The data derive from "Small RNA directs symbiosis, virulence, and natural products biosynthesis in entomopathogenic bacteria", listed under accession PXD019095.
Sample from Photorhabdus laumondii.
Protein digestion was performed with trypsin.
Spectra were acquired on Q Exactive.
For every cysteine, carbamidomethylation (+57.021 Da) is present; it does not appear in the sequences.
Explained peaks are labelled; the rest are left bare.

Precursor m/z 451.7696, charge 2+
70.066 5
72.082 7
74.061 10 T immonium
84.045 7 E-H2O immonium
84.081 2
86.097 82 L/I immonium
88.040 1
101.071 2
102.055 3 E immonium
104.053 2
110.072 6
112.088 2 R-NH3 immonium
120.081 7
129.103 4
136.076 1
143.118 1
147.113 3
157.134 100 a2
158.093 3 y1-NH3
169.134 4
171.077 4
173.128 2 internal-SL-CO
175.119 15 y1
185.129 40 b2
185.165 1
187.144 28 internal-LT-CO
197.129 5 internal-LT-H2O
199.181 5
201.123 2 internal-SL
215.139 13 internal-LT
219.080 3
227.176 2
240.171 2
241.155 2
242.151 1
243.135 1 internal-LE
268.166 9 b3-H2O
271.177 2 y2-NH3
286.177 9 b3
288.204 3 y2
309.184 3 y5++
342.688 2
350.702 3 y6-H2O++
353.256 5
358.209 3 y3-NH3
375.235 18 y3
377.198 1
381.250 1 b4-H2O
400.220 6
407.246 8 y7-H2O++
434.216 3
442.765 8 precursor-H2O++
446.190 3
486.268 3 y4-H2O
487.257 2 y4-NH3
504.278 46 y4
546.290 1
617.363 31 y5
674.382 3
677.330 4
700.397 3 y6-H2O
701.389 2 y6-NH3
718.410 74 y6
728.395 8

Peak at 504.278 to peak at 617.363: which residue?
Delta = 113.085; match: leucine or isoleucine (L/I) (residue mass 113.084).

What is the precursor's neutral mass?
Neutral mass: 901.525 Da; formula: (m/z − 1.00728) × 2.

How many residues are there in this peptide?
Number of residues: 8.

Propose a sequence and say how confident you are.
#1 ALTLESLR | 0.99

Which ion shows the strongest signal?
The annotation at m/z 157.134 is a2, which stands for the first 2 residues (AL), charge 1+, minus CO.

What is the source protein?
LysR family transcriptional regulator (GPY51_09135, A0A6L9JIG1), residues 6 to 13.

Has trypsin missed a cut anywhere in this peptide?
Zero.

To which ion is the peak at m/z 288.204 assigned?
At m/z 288.204 the ion is y2, which denotes the last 2 residues (LR), charge 1+.